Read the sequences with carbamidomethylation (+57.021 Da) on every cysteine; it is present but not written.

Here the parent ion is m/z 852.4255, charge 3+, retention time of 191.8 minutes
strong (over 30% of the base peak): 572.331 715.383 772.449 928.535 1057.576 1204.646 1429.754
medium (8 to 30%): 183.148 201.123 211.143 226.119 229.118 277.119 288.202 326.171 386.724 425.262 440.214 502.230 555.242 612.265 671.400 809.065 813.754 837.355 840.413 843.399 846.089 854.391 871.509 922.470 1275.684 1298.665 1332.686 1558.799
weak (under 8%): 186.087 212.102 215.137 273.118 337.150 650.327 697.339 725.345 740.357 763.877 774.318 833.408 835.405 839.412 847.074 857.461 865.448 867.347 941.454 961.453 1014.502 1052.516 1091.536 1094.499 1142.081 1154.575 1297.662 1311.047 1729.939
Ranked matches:
1. SANPLDNN(deam)GIEPGAFEGVTVFHIR (prob. 95%)
Modified residues: deamidation on N8 | Calculated mass: 2554.2452 Da | Bonds covered: 15 of 23 | Source protein: Asporin (ASPN, Q9BXN1) | Species: Homo sapiens
Peaks accounted for: 183.148 internal PL-CO | 186.087 internal AN | 201.123 internal VT | 211.143 internal PL | 212.102 internal NP | 226.119 internal PGA | 229.118 internal LD | 273.118 b3 | 277.119 internal FE | 288.202 y2 | 326.171 internal PLD | 386.724 y6^2 | 425.262 y3 | 440.214 internal NPLD | 502.230 internal PGAFE | 555.242 internal PLDNN(deam) | 572.331 y4 | 612.265 internal PLDNN(deam)G | 671.400 y5 | 715.383 y13^2 | 772.449 y6 | 867.347 b9-NH3 | 871.509 y7 | 922.470 y17^2 | 928.535 y8 | 1057.576 y9 | 1142.081 y21^2 | 1204.646 y10 | 1275.684 y11 | 1332.686 y12 | 1429.754 y13 | 1558.799 y14

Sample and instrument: Material from Homo sapiens was analysed. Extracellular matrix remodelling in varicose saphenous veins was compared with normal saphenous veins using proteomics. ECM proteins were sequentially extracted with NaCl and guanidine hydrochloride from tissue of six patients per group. Sample conditions: material: saphenous vein tissue; clinical group: normal saphenous vein; extract: 4 M guanidine hydrochloride extract. Fragmentation method: HCD.